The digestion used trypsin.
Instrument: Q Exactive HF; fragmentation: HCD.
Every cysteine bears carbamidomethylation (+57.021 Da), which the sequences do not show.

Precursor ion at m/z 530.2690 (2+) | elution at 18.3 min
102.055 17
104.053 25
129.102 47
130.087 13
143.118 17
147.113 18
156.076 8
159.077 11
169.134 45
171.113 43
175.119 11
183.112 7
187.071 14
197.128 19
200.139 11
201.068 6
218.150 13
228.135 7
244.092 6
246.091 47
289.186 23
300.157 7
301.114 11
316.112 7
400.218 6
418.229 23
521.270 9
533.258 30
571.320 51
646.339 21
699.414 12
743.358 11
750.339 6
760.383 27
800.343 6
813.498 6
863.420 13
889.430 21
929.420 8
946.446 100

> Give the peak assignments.
immonium E	102.055
y1-18	129.102
y1-17	130.087
a2	143.118
y1	147.113
int. GE-28	159.077
b2	171.113
int. GE	187.071
y2-18	200.139
y2	218.150
int. NL	228.135
int. EN	244.092
y3	289.186
b3	300.157
int. GEN	301.114
int. DEA	316.112
y4-18	400.218
y4	418.229
prec-18^2	521.270
y5	533.258
y6	646.339
y7-17	743.358
y7	760.383
y8	889.430
y9-17	929.420
y9	946.446

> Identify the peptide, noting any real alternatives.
{"IGENLDEAAK": "99%"}

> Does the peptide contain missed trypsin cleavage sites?
No site was missed.

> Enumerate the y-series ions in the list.
y1, y2, y3, y4, y5, y6, y7, y8 and y9.